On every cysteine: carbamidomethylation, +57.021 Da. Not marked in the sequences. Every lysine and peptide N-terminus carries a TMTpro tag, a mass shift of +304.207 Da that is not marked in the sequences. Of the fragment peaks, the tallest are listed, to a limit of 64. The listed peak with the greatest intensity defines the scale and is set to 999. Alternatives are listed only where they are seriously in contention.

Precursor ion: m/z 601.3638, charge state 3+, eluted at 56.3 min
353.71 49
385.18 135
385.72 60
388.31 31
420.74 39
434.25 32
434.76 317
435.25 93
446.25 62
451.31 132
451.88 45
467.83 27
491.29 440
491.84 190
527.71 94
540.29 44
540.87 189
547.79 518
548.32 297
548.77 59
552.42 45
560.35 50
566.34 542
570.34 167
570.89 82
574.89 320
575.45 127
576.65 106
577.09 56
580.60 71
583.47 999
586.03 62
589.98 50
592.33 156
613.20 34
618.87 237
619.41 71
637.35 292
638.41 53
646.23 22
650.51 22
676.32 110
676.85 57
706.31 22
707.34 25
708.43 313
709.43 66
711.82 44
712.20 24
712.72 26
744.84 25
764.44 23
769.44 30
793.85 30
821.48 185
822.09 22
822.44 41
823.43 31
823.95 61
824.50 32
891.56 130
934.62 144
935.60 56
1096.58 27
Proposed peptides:
- QAQHVLIAADK (confidence 99%)
PTMs: only the fixed ones; Elemental formula: C68[13C]14H138N18[15N]4O22; Error: -0.6 ppm; Matched intensity: 59%; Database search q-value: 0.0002; Organism: Streptomyces formicae; Order not fixed by the main ion series: Q1-Q3
Matched peaks:
353.71 49 unknown
385.18 135 b4^2 or y8-H2O^3
385.72 60 unknown
388.31 31 unknown
420.74 39 unknown
434.25 32 unknown
434.76 317 b5^2
435.25 93 unknown
446.25 62 unknown
451.31 132 y1
451.88 45 unknown
467.83 27 y6^2
491.29 440 b6^2
491.84 190 unknown
527.71 94 unknown
540.29 44 unknown
540.87 189 unknown
547.79 518 b7^2
548.32 297 unknown
548.77 59 unknown
552.42 45 unknown
560.35 50 unknown
566.34 542 y2
570.34 167 unknown
570.89 82 unknown
574.89 320 unknown
575.45 127 unknown
576.65 106 unknown
577.09 56 unknown
580.60 71 unknown
583.47 999 b8^2
586.03 62 y8^2
589.98 50 unknown
592.33 156 unknown
613.20 34 unknown
618.87 237 b9^2
619.41 71 unknown
637.35 292 y3
638.41 53 y3 13C
646.23 22 unknown
650.51 22 unknown
676.32 110 b10^2 or y10-H2O^2
676.85 57 unknown
706.31 22 unknown
707.34 25 unknown
708.43 313 y4
709.43 66 y4 13C
711.82 44 unknown
712.20 24 unknown
712.72 26 unknown
744.84 25 unknown
764.44 23 unknown
769.44 30 b4
793.85 30 unknown
821.48 185 y5
822.09 22 unknown
822.44 41 unknown
823.43 31 unknown
823.95 61 unknown
824.50 32 unknown
891.56 130 unknown
934.62 144 y6
935.60 56 y6 13C
1096.58 27 unknown

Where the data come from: The material is from Streptomyces formicae. Recorded for this sample: material: whole-cell biomass; medium: SFM agar; time: 5 days growth. enzyme=trypsin. Spectra from Orbitrap Eclipse, fragmentation method CID. Expect fragment mass errors of up to 0.5 m/z.